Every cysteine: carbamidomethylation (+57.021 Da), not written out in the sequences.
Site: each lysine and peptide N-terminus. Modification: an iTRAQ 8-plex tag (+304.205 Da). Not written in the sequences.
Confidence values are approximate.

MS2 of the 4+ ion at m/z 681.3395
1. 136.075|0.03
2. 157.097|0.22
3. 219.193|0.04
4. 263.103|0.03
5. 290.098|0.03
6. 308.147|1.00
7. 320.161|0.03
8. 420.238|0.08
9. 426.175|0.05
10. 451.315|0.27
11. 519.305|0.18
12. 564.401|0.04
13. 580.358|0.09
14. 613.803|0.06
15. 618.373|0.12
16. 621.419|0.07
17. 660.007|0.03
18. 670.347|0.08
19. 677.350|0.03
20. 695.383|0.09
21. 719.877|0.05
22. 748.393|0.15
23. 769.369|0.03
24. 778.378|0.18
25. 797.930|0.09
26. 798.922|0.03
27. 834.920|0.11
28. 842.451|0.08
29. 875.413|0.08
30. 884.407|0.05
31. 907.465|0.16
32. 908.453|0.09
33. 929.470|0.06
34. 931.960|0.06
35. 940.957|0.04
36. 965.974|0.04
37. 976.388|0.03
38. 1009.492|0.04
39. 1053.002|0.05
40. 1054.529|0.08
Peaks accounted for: y1 +K 451.315 | y2 +E 580.358 | y3 +D 695.383 | y4 +F 842.451 | y9^2+ 677.350 | y11^2+ +SD 778.378 | y12^2+ +I 834.920 | y13^2+ +F 908.453 | y14^2+ +D 965.974 | y15^2+ +S 1009.492 | y16^2+ +S 1053.002 | b1 +D 420.238 | b2 +V 519.305 | b3 +V 618.373 | b6 +SSD 907.465 | b7 +F 1054.529 | b14^2+ 884.407 | b15^2+ +I 940.957 | y11-18^2+ 769.369 | b14-18^2+ 875.413 | b15-18^2+ 931.960 | internal DF 263.103 | internal SSD 290.098
Likeliest peptide: DVVSSDFISDSHSSIFDEK
Certainty: 90%
Molecular formula: C105[13C]14H184N28[15N]2O42 | Theoretical neutral mass: 2721.3595 Da | Share of listed intensity explained: 49% | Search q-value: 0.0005 | Precursor neutral mass: 2721.329 Da

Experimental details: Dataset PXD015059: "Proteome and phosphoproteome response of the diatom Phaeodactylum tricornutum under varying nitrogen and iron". The biological material was derived from Phaeodactylum tricornutum. Experimental condition: material: cells. Digestion: trypsin. MS used: LTQ Orbitrap Velos.